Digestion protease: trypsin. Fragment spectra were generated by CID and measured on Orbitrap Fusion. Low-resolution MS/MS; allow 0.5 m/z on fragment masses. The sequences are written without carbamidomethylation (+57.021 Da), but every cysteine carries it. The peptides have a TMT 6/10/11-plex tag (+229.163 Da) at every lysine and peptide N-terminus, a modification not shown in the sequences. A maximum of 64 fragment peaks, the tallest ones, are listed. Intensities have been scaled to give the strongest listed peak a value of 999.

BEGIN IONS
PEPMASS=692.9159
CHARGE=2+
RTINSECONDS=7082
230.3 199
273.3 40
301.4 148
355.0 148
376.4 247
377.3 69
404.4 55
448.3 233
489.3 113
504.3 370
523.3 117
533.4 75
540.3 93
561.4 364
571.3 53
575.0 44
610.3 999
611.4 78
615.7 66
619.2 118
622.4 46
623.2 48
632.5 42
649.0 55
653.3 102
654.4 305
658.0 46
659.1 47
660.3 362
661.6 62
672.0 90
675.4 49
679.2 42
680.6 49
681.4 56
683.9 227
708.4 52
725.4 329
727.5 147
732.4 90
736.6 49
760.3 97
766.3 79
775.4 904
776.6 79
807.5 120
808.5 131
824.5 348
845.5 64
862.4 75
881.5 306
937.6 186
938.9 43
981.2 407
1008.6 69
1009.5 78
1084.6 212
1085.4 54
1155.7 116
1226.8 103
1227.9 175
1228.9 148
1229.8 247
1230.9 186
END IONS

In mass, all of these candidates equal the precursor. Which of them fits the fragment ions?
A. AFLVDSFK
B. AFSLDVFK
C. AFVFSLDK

The answer is A, AFLVDSFK.

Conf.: 0.99
Ion assignments: 273.3 a1, 301.4 b1, 376.4 y1, 377.3 y1 13C, 448.3 b2, 523.3 y2, 533.4 a3, 561.4 b3, 610.3 y3, 611.4 y3 13C, 632.5 a4, 660.3 b4, 683.9 precursor-H2O++, 708.4 y4-NH3, 725.4 y4, 775.4 b5, 807.5 y5-NH3, 824.5 y5, 845.5 b6-NH3, 862.4 b6, 937.6 y6, 1009.5 b7, 1084.6 y7, 1085.4 y7 13C